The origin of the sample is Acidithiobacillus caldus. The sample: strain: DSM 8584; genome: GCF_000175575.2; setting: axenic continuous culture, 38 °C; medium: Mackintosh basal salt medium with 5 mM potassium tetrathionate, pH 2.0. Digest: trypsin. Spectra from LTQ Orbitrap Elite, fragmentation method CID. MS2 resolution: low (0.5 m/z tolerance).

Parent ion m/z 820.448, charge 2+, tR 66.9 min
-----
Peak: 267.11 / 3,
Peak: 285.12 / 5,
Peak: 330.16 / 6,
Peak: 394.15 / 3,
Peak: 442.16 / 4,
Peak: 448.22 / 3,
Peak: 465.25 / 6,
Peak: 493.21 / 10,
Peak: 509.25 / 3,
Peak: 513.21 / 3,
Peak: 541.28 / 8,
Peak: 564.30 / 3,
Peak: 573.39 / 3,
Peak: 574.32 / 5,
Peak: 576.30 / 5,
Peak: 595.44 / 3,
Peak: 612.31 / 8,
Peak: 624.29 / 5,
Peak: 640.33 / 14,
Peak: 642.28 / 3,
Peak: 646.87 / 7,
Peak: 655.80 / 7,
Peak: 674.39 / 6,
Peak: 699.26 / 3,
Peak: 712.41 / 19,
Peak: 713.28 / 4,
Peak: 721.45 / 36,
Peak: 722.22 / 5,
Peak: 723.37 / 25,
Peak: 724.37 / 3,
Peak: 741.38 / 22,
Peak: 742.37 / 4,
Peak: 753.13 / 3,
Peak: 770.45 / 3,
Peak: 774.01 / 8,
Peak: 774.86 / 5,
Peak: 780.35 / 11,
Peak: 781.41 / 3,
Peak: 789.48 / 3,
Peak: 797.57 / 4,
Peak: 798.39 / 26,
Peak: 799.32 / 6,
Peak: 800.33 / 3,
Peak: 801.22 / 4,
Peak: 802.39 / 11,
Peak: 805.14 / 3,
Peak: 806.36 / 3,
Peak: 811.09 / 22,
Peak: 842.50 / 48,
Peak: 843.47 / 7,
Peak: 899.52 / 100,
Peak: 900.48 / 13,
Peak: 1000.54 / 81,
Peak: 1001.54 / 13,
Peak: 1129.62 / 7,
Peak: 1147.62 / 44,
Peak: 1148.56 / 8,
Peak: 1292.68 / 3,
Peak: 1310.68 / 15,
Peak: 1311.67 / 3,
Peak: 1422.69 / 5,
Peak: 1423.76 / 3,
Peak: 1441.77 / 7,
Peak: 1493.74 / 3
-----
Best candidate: VVMYFTGPATELLAK
Posterior probability: 0.99
Modifications: none
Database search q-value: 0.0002
Protein's organism: Acidithiobacillus caldus
Neutral mass: 1638.881 Da
Stretches of unproven order: P8-A9, E11-L13
Ions assigned:
899.52 → y9
1000.54 → y10
842.50 → y8
1147.62 → y11
721.45 → y13^2+
798.39 → b7
723.37 → b6-H2O
741.38 → b6
811.09 → prec-H2O^2+
712.41 → y13-H2O^2+
1310.68 → y12
640.33 → b5
900.48 → y9 M+1
1001.54 → y10 M+1
780.35 → b7-H2O
493.21 → b4
1148.56 → y11 M+1
612.31 → a5
1441.77 → y13
1129.62 → y11-H2O
843.47 → y8 M+1
465.25 → a4
674.39 → y6
330.16 → b3
799.32 → b7 M+1
1422.69 → b13
574.32 → y11^2+
742.37 → b6 M+1
1292.68 → y12-H2O
573.39 → y5
1493.74 → b14
781.41 → b7-H2O M+1
1311.67 → y12 M+1